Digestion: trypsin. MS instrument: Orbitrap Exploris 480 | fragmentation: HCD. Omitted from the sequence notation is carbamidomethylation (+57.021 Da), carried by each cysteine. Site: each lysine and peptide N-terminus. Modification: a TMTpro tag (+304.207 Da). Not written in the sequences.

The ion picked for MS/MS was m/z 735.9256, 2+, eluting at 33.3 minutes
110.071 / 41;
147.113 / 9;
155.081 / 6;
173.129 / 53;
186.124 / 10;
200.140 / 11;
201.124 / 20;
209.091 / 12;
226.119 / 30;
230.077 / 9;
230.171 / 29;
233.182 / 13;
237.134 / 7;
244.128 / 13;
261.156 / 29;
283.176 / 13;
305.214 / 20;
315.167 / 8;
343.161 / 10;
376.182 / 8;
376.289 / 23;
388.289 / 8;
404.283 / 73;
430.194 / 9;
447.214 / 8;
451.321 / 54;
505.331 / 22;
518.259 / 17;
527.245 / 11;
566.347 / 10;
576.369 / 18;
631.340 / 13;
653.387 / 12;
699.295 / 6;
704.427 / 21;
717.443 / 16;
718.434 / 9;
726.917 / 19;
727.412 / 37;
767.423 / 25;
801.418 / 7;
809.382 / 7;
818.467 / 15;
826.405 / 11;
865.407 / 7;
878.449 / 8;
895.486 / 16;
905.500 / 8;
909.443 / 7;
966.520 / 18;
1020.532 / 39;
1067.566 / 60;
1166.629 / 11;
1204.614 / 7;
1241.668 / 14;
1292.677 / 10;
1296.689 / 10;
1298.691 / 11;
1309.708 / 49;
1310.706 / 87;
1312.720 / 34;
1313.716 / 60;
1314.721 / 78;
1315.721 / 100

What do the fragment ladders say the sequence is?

Precursor m/z 735.9256, charge 2+, neutral mass 1469.837 Da.

y-ion series, C-terminus onward, starting at 19.018 (water plus a proton):
y1 451.321: +432.303 = K(+304.21)
y2 566.347: +115.026 = D
y4 767.423: +201.076 = a gap that fits N + S (order open)
y5 895.486: +128.063 = Q
y6 966.520: +71.034 = A
y7 1067.566: +101.046 = T
Between the last y ion and the whole peptide (MH+): 403.28 = V with the terminal +304.21

The b series is read from the N-terminus and starts from a proton (1.007):
b1 404.283: +403.276 = V with the terminal +304.21
b2 505.331: +101.048 = T
b3 576.369: +71.038 = A
b4 704.427: +128.058 = Q
b5 818.467: +114.040 = N
b6 905.500: +87.033 = S
b7 1020.532: +115.032 = D
From the last b ion up to MH+ less water: 432.30 = K(+304.21)

VTAQNSDK is the matched peptide, and its calculated mass is 1469.834 Da.

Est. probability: 99%
Assigned peaks:
ion	m/z
intact tag	305.214
a1	376.289
b1	404.283
y1	451.321
b2	505.331
y2	566.347
b3	576.369
b4	704.427
precursor-H2O++	726.917
precursor-NH3++	727.412
y4	767.423
b5	818.467
y5-NH3	878.449
y5	895.486
b6	905.500
y6	966.520
b7	1020.532
y7	1067.566